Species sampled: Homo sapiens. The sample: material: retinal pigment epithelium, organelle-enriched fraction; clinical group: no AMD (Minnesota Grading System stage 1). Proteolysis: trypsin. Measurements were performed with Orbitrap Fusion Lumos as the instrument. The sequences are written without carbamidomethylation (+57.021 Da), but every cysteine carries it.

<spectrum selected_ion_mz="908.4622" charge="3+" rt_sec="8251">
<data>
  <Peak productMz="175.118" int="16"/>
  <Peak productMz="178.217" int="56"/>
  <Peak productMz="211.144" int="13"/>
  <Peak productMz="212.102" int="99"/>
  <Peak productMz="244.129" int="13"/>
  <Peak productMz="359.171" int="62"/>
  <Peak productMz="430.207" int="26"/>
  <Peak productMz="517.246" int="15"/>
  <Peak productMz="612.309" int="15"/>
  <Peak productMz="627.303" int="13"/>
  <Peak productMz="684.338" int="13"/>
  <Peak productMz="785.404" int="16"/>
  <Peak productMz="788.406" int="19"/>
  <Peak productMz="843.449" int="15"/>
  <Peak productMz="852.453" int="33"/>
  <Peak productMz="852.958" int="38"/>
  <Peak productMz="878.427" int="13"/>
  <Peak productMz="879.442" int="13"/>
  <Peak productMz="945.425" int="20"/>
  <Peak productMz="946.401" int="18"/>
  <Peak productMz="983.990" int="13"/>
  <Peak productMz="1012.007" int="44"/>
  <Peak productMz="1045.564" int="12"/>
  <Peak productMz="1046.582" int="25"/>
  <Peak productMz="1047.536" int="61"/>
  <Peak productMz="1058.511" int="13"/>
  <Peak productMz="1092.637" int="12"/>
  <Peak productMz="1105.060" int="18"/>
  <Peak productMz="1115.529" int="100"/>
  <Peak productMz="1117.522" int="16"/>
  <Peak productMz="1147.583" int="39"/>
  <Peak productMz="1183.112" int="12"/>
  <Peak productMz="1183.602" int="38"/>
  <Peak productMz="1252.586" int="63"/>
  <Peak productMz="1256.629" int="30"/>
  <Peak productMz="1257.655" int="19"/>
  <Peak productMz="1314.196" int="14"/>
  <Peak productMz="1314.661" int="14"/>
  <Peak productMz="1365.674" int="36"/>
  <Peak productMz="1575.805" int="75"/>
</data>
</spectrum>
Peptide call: PNFASLAGFDKPILHGLCTFGFSAR
Confidence: 99%
Other contenders: none
Matched intensity: 75%
Backbone bonds with an ion: 16 of 24
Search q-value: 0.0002
Protein: Peroxisomal multifunctional enzyme type 2 (HSD17B4, P51659)
Location: 518-542
Organism: Homo sapiens
Termini: one end was not made by the enzyme
Residues whose order the peaks leave open: P1-N2, G8-D10, P12-I13, F20-A24
Peak labels:
175.118	y1
684.338	y6
785.404	y7
945.425	y8
1058.511	y9
1115.529	y10
1252.586	y11
1365.674	y12
1575.805	y14
788.406	y14^2+
852.453	y15^2+
1012.007	y18^2+
1047.536	y19^2+
1147.583	y21^2+
1183.112	y22^2+
1256.629	y23^2+
212.102	b2
359.171	b3
430.207	b4
517.246	b5
843.449	y15-H2O^2+
612.309	b6-H2O
211.144	internal PI
244.129	internal DK
852.958	y15^2+ isotope